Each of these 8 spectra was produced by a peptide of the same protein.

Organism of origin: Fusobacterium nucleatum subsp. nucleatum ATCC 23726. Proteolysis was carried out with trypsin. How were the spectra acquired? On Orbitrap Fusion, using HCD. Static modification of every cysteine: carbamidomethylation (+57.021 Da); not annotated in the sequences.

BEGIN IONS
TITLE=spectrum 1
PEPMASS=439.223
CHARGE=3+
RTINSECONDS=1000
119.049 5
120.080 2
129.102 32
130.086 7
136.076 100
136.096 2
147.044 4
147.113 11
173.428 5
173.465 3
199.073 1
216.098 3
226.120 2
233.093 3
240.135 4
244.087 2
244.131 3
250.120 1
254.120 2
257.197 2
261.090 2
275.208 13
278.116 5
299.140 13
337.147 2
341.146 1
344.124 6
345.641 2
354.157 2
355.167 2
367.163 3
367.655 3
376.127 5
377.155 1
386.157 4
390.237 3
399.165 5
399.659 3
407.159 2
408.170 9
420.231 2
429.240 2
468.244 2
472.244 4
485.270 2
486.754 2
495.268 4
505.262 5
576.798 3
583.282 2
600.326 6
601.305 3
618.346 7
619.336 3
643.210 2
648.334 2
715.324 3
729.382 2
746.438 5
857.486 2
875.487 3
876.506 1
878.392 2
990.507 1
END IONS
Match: YYNEKLDDKK [very strong, 99%]
Fragment ions:
147.113  y1
275.208  y2
390.237  y3
505.262  y4
618.346  y5
746.438  y6
875.487  y7
495.268  y8(2+)
576.798  y9(2+)
129.102  y1-H2O
130.086  y1-NH3
257.197  y2-H2O
244.131  y4-H2O(2+)
857.486  y7-H2O
429.240  y7-H2O(2+)
486.754  y8-NH3(2+)
341.146  b5-NH3(2+)
299.140  a2
250.120  int. YN-CO
278.116  int. YN
407.159  int. YNE
472.244  int. KLDD
485.270  int. NEKL
136.076  imm. Y

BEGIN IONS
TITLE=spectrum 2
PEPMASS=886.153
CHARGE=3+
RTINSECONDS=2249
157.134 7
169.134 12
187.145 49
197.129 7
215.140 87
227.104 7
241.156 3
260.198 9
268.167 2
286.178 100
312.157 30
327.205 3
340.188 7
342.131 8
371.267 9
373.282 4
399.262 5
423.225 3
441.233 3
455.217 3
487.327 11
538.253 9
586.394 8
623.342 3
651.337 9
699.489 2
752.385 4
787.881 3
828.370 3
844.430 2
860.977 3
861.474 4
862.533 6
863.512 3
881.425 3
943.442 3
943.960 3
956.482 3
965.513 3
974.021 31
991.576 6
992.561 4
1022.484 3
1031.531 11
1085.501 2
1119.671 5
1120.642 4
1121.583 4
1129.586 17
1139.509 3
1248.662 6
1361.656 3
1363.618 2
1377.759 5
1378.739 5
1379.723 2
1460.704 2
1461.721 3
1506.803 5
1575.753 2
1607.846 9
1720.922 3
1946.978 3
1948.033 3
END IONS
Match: TLAIPVDPELTEEEKEYIVNILK [very strong, 99%]
Fragment ions:
260.198  y2
373.282  y3
187.145  y3(2+)
487.327  y4
586.394  y5
699.489  y6
862.533  y7
991.576  y8
1119.671  y9
1377.759  y11
1506.803  y12
1607.846  y13
1720.922  y14
860.977  y14(2+)
974.021  y16(2+)
1031.531  y17(2+)
1129.586  y19(2+)
215.140  b2
286.178  b3
399.262  b4
965.513  y16-NH3(2+)
197.129  b2-H2O
268.167  b3-H2O
371.267  a4
227.104  int. PE
312.157  int. PVD
327.205  int. IVN
340.188  int. PEL
342.131  int. DPE
441.233  int. PELT
455.217  int. DPEL
538.253  int. PVDPE
651.337  int. PVDPEL
861.474  y14(2+) M+1

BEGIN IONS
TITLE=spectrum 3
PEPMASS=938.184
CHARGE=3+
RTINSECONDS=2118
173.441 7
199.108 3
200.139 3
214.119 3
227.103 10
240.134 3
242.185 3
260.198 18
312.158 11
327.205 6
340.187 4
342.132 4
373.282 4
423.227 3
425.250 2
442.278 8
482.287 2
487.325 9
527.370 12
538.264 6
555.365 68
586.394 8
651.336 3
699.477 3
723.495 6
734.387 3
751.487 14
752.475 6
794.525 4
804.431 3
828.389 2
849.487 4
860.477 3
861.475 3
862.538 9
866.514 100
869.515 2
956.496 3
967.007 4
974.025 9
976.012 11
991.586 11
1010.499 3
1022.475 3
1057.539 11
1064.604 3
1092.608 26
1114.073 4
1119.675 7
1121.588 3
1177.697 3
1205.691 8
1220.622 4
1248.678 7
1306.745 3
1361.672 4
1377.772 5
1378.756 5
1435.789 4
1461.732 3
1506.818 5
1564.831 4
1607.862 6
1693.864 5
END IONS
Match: RTLAIPVDPELTEEEKEYIVNILK [very strong, 99%]
Fragment ions:
260.198  y2
373.282  y3
487.325  y4
586.394  y5
699.477  y6
862.538  y7
991.586  y8
1119.675  y9
1377.772  y11
1506.818  y12
1607.862  y13
804.431  y13(2+)
974.025  y16(2+)
442.278  b4
555.365  b5
751.487  b7
866.514  b8
482.287  b9(2+)
1092.608  b10
1205.691  b11
1306.745  b12
1435.789  b13
1564.831  b14
1693.864  b15
976.012  b17(2+)
1057.539  b18(2+)
1114.073  b19(2+)
1220.622  b21(2+)
242.185  y2-H2O
425.250  b4-NH3
849.487  b8-NH3
967.007  b17-H2O(2+)
527.370  a5
1177.697  a11
199.108  int. PE-CO
214.119  int. VN
227.103  int. PE
312.158  int. PVD
327.205  int. IVN
340.187  int. PEL
342.132  int. DPE
651.336  int. PVDPEL

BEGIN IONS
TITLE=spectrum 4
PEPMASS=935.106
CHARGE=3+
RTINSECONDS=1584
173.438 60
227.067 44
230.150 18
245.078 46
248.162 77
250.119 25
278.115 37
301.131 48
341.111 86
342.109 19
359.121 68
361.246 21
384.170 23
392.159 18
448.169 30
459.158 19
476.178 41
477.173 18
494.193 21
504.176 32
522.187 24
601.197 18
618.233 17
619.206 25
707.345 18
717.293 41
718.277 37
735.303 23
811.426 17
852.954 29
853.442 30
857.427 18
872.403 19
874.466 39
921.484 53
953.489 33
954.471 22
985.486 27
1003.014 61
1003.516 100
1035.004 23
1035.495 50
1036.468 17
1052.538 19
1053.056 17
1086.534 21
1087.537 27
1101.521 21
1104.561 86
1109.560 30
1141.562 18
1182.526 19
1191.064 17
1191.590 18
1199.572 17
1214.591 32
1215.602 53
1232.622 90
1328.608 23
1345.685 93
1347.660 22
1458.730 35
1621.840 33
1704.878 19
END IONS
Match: EDNYNVYHM[Oxidation]YIIQTENRNELTK [very strong, 99%]
Fragment ions:
248.162  y2
361.246  y3
874.466  y7
1003.516  y8
1104.561  y9
1232.622  y10
1345.685  y11
1621.840  y13
811.426  y13(2+)
953.489  y15(2+)
1035.004  y16(2+)
1141.562  y18(2+)
245.078  b2
359.121  b3
522.187  b4
735.303  b6
230.150  y2-H2O
985.486  y8-H2O
1086.534  y9-H2O
1087.537  y9-NH3
1214.591  y10-H2O
1215.602  y10-NH3
921.484  y15-CH4SO(2+)
1003.014  y16-CH4SO(2+)
1109.560  y18-CH4SO(2+)
1328.608  y21-H2O(2+)
227.067  b2-H2O
341.111  b3-H2O
504.176  b4-H2O
619.206  b5-NH3
717.293  b6-H2O
718.277  b6-NH3
250.119  int. NY-CO
278.115  int. NY
301.131  int. YH
392.159  int. NYN

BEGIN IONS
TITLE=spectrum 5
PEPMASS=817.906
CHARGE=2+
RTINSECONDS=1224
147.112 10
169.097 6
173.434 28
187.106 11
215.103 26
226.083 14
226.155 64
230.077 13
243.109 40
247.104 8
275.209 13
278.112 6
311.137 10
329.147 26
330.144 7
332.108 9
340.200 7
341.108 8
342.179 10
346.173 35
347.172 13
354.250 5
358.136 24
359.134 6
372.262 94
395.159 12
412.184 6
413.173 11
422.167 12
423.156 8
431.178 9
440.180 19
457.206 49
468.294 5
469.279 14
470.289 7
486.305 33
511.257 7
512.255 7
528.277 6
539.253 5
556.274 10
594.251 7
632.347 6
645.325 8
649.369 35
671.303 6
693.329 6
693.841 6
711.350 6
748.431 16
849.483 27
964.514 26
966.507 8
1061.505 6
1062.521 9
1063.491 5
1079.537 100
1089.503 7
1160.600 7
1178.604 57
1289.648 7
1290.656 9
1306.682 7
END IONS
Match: VDNQVDDTVYNPKK [very strong, 99%]
Fragment ions:
147.112  y1
275.209  y2
372.262  y3
486.305  y4
649.369  y5
748.431  y6
849.483  y7
964.514  y8
1079.537  y9
1178.604  y10
1306.682  y11
215.103  b2
329.147  b3
457.206  b4
556.274  b5
671.303  b6
354.250  y3-H2O
468.294  y4-H2O
469.279  y4-NH3
632.347  y5-NH3
1062.521  y9-NH3
1160.600  y10-H2O
1289.648  y11-NH3
645.325  y11-NH3(2+)
311.137  b3-H2O
440.180  b4-NH3
539.253  b5-NH3
187.106  a2
528.277  a5
226.155  int. PK
230.077  int. DN
243.109  int. NQ
278.112  int. YN
332.108  int. DDT
340.200  int. NPK
342.179  int. NQV
358.136  int. DNQ
431.178  int. VDDT
1290.656  y11-NH3 M+1

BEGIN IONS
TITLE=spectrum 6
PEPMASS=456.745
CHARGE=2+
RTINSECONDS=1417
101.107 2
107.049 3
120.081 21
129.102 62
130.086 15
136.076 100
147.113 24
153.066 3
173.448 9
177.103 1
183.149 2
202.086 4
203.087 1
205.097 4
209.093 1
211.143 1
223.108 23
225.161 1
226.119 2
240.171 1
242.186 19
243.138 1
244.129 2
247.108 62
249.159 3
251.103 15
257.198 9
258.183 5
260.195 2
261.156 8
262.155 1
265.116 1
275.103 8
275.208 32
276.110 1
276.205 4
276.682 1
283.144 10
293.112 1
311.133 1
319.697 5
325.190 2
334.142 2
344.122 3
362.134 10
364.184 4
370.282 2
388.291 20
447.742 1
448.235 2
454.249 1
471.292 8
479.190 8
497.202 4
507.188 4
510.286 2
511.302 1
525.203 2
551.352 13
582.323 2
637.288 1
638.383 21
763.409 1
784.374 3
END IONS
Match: [Gln->pyro-Glu]-QYSYLKK [very strong, 99%]
Fragment ions:
147.113  y1
275.208  y2
388.291  y3
551.352  y4
638.383  y5
319.697  y5(2+)
275.103  b2
362.134  b3
525.203  b4
129.102  y1-H2O
130.086  y1-NH3
257.198  y2-H2O
258.183  y2-NH3
370.282  y3-H2O
344.122  b3-H2O
507.188  b4-H2O
247.108  a2
334.142  a3
497.202  a4
447.742  precursor-H2O(2+)
448.235  precursor-NH3(2+)
223.108  int. YS-CO
242.186  int. LK
251.103  int. YS
364.184  int. SYL
101.107  imm. K
136.076  imm. Y

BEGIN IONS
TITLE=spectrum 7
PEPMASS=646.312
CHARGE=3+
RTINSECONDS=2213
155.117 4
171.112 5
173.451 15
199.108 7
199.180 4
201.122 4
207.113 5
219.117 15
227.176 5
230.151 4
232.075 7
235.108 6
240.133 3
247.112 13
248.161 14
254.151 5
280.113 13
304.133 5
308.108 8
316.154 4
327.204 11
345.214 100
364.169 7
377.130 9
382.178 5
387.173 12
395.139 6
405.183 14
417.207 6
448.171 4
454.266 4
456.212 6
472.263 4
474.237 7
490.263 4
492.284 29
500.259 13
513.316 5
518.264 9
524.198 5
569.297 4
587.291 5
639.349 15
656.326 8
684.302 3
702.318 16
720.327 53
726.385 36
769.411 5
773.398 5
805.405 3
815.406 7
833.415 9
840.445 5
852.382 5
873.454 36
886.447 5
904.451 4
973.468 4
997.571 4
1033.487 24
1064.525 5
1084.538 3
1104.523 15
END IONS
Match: M[Oxidation]VGTLSDIACFSFFPTK [very strong, 99%]
Fragment ions:
248.161  y2
345.214  y3
492.284  y4
639.349  y5
726.385  y6
873.454  y7
1033.487  y8
1104.523  y9
247.112  b2
304.133  b3
405.183  b4
518.264  b5
720.327  b7
833.415  b8
904.451  b9
230.151  y2-H2O
327.204  y3-H2O
387.173  b4-H2O
454.266  b5-CH4SO
500.259  b5-H2O
587.291  b6-H2O
656.326  b7-CH4SO
702.318  b7-H2O
769.411  b8-CH4SO
815.406  b8-H2O
840.445  b9-CH4SO
886.447  b9-H2O
219.117  a2
171.112  int. PT-CO
199.108  int. PT
201.122  int. LS
207.113  int. FS-CO
232.075  int. AC
235.108  int. FS
280.113  int. CF-CO
308.108  int. CF
316.154  int. LSD
364.169  int. FSF-H2O
377.130  int. CFS-H2O
382.178  int. FSF
395.139  int. CFS

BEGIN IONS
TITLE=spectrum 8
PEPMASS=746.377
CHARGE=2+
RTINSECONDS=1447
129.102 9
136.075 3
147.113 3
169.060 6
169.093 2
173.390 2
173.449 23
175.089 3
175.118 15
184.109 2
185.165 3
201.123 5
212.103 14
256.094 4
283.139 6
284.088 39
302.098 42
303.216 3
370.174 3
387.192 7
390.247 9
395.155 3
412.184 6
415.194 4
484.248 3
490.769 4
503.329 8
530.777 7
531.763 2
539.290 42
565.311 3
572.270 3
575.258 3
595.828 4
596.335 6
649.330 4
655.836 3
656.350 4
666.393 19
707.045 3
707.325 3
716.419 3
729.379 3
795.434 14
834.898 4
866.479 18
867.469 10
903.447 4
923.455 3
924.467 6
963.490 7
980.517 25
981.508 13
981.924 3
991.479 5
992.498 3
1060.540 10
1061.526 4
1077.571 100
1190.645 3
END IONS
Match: EGDLPNAEYLSKR [very strong, 99%]
Fragment ions:
175.118  y1
303.216  y2
390.247  y3
503.329  y4
666.393  y5
795.434  y6
866.479  y7
980.517  y8
490.769  y8(2+)
1077.571  y9
539.290  y9(2+)
1190.645  y10
595.828  y10(2+)
302.098  b3
963.490  y8-NH3
1060.540  y9-NH3
530.777  y9-NH3(2+)
169.060  b2-H2O
284.088  b3-H2O
184.109  int. PN-CO
201.123  int. LS
212.103  int. PN
283.139  int. PNA
412.184  int. PNAE
136.075  imm. Y

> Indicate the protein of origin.
DegT/DnrJ/EryC1/StrS aminotransferase family protein (degT, D5RFH1).

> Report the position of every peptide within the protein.
QYSYLKK (18-24), MVGTLSDIACFSFFPTK (177-193), VDNQVDDTVYNPKK (243-256), YYNEKLDDKK (296-305), EDNYNVYHMYIIQTENRNELTK (313-334), EGDLPNAEYLSKR (364-376), RTLAIPVDPELTEEEKEYIVNILK (376-399), TLAIPVDPELTEEEKEYIVNILK (377-399).

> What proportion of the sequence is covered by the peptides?
26%, that is 106 of 402 residues.